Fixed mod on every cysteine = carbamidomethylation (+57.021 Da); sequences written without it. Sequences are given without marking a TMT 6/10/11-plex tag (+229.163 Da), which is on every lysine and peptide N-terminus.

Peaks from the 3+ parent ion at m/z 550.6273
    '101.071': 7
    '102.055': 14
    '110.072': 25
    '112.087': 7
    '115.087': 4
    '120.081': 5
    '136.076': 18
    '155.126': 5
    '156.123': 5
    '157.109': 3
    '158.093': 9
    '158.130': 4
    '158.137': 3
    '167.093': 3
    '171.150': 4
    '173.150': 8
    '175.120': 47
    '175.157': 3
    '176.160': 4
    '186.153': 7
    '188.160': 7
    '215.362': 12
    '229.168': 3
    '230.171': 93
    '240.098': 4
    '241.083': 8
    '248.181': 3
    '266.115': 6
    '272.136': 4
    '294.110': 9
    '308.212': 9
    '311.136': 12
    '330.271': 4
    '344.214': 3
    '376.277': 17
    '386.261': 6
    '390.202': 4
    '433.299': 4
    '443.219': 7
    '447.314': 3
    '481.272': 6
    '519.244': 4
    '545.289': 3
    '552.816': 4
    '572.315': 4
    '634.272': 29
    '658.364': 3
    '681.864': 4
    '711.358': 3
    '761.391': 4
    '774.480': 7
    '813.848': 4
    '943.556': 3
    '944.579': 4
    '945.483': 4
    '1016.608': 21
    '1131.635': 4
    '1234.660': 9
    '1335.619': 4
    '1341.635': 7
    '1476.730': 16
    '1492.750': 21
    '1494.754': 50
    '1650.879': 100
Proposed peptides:
- CEDLEKQNR [firm, 99%]
Calculated monoisotopic mass: 1648.8608 Da
Cleavages seen: 5 of 8
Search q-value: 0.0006
From protein: Nucleoprotein TPR (TPR, P12270)
Residues: 1149-1157
Species: Homo sapiens
Observed mass: 1648.860 Da
Order taken from the database: L4-E5, K6-N8
Fragment annotation:
  101.071 Q immonium
  102.055 E immonium
  112.087 R-NH3 immonium
  157.109 y(1)-H2O
  158.093 y(1)-NH3
  175.120 y(1)
  230.171 whole tag
  272.136 y(2)-NH3
  390.202 b(1)
  519.244 b(2)
  634.272 b(3)
  774.480 y(4)
  1016.608 y(6)
  1131.635 y(7)

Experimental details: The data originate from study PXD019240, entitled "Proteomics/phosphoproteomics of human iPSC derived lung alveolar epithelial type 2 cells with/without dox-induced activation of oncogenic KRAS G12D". The sample material stems from Homo sapiens. Sample conditions: strain: iPSC line with NKX2-1 GFP and SFTPC tdTomato reporters; material: iPSC-derived alveolar epithelial type 2 cells; genotype: doxycycline-inducible KRAS G12D in AAVS1; extract: whole proteome; tmt mix: doxycycline vs vehicle. Cleavage enzyme: trypsin. The instrument in this experiment was Q Exactive HF-X. Multiply charged fragments may be listed at their singly charged m/z, since the data were charge-deconvoluted.